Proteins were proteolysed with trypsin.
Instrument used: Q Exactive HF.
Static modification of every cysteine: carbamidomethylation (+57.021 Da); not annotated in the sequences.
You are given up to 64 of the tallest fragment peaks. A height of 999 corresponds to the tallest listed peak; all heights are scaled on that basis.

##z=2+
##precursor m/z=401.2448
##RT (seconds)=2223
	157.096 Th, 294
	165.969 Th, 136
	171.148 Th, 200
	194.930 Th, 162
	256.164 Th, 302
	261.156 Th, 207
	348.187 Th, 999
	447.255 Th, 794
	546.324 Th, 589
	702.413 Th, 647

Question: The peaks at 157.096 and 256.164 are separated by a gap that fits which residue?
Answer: Gap: 99.068 | Match: valine (V) | Residue mass: 99.068

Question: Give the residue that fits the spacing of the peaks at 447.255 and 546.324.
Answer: A difference of 99.069 is observed; it matches valine (V), residue mass 99.068.

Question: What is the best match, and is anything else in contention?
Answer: VGVVVSNK
Chance of being right: 99%
Other candidates: nothing close

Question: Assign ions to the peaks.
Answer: 157.096 [b2] | 256.164 [b3] | 261.156 [y2] | 348.187 [y3] | 447.255 [y4] | 546.324 [y5] | 702.413 [y7]

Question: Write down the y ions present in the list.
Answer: y2, y3, y4, y5 and y7.